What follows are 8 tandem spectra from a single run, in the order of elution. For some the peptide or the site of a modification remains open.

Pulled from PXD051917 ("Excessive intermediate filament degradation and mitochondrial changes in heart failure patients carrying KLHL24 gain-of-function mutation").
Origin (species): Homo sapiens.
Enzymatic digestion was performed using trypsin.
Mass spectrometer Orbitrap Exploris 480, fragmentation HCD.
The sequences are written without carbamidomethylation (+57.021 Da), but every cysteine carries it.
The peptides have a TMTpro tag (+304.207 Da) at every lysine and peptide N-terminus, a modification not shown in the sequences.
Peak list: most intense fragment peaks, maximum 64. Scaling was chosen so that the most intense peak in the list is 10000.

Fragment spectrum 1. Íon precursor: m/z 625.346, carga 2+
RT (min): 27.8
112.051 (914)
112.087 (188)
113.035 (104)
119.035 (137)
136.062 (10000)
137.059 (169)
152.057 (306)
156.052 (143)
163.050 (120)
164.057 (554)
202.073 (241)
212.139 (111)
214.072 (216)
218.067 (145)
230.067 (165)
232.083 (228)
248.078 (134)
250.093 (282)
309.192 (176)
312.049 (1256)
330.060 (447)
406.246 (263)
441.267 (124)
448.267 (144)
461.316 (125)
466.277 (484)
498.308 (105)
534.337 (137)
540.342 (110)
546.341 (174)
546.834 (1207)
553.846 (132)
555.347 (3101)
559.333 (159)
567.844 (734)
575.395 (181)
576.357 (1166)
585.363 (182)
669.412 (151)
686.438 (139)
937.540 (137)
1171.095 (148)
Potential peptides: not identified

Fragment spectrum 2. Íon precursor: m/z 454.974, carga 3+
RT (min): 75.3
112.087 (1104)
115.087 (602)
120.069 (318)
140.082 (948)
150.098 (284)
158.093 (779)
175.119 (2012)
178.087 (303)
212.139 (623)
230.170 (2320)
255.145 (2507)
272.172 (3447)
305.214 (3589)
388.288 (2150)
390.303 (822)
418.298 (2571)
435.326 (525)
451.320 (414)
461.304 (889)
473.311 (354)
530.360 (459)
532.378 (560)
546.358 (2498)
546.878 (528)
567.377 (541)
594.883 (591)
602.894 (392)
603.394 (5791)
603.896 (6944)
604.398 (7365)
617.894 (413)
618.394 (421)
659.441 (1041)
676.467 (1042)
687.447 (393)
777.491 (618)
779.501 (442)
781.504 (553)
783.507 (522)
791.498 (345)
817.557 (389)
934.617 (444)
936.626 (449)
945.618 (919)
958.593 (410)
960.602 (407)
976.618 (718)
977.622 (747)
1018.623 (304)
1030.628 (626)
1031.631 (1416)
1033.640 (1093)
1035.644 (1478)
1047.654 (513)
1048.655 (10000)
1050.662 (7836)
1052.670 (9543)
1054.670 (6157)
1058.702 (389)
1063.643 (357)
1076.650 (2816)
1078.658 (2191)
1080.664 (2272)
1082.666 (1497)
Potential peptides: no confident match

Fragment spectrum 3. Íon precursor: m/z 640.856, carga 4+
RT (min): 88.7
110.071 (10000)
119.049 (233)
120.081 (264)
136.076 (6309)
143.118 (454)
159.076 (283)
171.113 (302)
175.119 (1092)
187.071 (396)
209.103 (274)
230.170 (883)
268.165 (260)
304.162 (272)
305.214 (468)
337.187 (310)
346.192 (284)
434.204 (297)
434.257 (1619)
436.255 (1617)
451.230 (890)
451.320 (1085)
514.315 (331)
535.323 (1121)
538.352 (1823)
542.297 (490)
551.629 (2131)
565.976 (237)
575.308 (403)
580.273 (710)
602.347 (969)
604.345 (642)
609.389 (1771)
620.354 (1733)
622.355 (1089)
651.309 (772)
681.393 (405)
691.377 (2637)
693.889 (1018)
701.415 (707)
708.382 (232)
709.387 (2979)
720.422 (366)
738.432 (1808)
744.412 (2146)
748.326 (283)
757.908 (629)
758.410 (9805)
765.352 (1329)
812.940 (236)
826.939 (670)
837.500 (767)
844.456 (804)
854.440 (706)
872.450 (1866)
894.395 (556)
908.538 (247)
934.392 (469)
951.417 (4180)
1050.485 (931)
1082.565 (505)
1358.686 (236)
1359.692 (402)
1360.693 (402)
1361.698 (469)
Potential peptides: {"EPAVIGRPDFEHAVEASK": "99%"}
Intensity explained: 50%
Fragment ions: imm H (110.07); b11 2+ (758.41); b12 3+ (551.63); y2 (538.35); y4 (738.43); y3 (609.39); b9 2+ (620.35); b1 (434.26); y1 (451.32); b10 2+ (693.89); b3 (602.35); y5 (837.50); b4 (701.42); b12 2+ (826.94); cleaved tag (305.21); internal-AV-CO (143.12); b13 3+ (575.31); y4-H2O (720.42); b7 2+ (514.32); internal-AV (171.11); internal-AS (159.08); internal-HA (209.10); imm F (120.08); internal-PAV (268.17); y6 (908.54)
Another precursor seems to contribute: MVSSYVGENAEFER, 3+, precursor 641.31. Ions: y1 (175.12); y2 (304.16); y3 (451.23); b2 (535.32); y4 (580.27); b3 (622.36); y5 (651.31); b4 (709.39); y6 (765.35); b5 (872.45); y7 (894.40); y8 (951.42); y9 (1050.49)

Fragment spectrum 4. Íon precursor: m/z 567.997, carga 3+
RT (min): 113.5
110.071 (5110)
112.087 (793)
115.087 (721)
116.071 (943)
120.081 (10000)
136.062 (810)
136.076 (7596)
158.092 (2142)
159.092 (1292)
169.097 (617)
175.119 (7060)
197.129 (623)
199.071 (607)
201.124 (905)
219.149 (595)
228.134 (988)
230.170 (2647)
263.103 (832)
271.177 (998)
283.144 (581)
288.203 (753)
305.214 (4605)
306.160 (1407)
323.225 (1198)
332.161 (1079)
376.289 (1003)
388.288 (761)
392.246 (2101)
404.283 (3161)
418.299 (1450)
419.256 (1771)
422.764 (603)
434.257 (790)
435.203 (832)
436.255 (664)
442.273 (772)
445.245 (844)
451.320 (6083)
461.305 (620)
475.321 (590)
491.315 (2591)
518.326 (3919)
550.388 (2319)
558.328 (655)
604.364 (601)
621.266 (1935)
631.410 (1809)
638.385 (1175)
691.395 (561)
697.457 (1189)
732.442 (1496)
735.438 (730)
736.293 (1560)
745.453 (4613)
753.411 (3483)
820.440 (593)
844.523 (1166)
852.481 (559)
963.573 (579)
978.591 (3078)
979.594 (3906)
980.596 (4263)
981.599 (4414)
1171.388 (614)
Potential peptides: no peptide assigned

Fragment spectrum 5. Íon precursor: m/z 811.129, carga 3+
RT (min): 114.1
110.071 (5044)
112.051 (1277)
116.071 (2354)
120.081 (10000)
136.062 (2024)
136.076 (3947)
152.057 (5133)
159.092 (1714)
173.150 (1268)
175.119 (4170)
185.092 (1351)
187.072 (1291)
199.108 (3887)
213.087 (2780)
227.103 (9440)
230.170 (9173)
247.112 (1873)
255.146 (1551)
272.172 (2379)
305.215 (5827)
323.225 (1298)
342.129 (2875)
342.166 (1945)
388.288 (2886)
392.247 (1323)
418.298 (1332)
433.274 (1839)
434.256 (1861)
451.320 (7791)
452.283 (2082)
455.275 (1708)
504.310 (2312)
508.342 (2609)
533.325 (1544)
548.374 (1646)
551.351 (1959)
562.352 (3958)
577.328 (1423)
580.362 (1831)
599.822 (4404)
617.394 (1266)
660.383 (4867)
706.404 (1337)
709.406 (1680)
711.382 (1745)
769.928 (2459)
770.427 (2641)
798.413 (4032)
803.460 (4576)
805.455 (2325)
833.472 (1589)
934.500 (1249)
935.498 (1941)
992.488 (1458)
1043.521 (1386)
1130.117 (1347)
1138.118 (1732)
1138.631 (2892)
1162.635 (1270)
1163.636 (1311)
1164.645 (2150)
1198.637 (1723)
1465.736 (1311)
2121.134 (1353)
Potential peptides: {"EVPRAPEDVIQALEEK": "99%"}
Intensity explained: 20%
Fragment ions: y1 (451.32); cleaved tag (305.22); b8 2+ (599.82); y2-H2O (562.35); b11 2+ isotope (770.43); b11 2+ (769.93); b1 (434.26); y2 (580.36); b8 (1198.64); y3 (709.41); b2 (533.33)

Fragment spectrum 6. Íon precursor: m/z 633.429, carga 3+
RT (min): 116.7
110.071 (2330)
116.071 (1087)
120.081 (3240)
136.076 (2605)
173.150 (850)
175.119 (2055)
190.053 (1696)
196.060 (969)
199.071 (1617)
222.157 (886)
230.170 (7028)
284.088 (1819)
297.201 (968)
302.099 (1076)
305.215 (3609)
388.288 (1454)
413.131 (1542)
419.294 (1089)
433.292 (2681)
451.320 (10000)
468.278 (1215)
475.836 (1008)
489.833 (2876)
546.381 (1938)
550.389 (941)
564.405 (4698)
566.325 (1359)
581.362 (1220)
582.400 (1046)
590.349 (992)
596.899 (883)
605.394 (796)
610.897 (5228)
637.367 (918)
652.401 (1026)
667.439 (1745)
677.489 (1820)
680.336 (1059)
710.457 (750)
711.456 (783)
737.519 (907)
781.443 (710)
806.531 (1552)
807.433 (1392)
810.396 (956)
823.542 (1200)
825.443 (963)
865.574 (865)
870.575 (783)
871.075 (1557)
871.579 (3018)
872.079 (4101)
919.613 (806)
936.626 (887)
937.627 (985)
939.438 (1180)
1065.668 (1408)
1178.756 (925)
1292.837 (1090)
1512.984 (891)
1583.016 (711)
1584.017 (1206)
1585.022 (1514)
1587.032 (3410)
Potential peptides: {"KGALLELLK selected as M+1": "90%"}
Intensity explained: 34%
Fragment ions: y1 (451.32); b6 2+ (610.90); y2 (564.41); cleaved tag (305.22); b4 2+ (489.83); b3 2+ (433.29); b5 2+ (546.38); y3 (677.49); b7 2+ (667.44); y4 (806.53); b1 (737.52); b3 (865.57); y5 (919.61)

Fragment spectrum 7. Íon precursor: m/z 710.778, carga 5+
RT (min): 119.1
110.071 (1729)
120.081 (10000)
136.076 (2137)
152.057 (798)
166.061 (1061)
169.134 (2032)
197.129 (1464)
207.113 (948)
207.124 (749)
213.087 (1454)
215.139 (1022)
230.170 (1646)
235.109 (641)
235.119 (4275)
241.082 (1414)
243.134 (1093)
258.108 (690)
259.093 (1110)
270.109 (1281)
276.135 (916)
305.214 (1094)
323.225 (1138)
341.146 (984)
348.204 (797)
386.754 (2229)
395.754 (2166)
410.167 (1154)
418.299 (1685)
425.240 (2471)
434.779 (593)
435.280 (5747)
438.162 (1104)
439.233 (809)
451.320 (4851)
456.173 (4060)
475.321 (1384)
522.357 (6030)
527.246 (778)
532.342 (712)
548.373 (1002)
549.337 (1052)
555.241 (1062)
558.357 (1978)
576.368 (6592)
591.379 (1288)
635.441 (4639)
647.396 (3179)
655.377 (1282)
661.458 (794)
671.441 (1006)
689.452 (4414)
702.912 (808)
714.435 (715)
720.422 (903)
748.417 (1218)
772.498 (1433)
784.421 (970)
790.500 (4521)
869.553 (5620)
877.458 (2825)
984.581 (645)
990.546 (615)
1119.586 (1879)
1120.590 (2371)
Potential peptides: {"LGTITPDGADVYSFQEEEPVLDPHLAK": "99%"}
Intensity explained: 79%
Fragment ions: imm F (120.08); b3 (576.37); y2 (522.36); y5 2+ (435.28); y5 (869.55); y1 (451.32); y3 (635.44); b5 (790.50); b4 (689.45); internal-PH (235.12); internal-PDGAD (456.17); y9 2+ (647.40); internal-PVLD (425.24); y4 2+ (386.75); imm Y (136.08); internal-PV-CO (169.13); b3-H2O (558.36); imm H (110.07); b1 (418.30); internal-PV (197.13); internal-PD (213.09); y4 (772.50); internal-EE-H2O (241.08); b2 (475.32); internal-PDG (270.11); internal-EE (259.09); cleaved tag (305.21); internal-PDGADV (555.24); y7 2+ (549.34); internal-TI (215.14); b4-H2O (671.44); a3 (548.37); internal-PDGA (341.15); internal-SF-CO (207.11); internal-FQ (276.14); y10-H2O 2+ (702.91); internal-PHL (348.20); a4 (661.46); internal-PH-CO (207.12); internal-QE (258.11); y6 (984.58); internal-SF (235.11)
Another precursor seems to contribute: TLNDELEIIEGM[Oxidation]K, 3+, precursor 710.39. Ions: y3 (655.38); b4 (748.42); y4 (784.42); b5 (877.46); b6 (990.55); b7 (1119.59)

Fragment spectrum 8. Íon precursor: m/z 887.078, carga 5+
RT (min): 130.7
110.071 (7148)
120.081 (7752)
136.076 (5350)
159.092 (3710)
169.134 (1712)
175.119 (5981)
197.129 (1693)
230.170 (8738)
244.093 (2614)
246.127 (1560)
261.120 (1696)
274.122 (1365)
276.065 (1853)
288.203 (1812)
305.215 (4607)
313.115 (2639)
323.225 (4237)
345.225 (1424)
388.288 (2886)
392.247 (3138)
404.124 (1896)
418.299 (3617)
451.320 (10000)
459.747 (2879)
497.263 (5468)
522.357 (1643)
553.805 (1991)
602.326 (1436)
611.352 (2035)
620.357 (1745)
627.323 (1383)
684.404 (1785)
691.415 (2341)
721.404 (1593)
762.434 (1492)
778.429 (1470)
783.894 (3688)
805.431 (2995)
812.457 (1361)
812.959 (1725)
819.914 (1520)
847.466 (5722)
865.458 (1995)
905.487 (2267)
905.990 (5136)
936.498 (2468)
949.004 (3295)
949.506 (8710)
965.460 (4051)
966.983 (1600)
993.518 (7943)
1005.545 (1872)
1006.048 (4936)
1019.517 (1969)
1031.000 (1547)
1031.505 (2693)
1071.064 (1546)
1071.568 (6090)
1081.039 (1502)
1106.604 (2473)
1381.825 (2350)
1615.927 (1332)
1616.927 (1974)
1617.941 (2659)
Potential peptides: not identified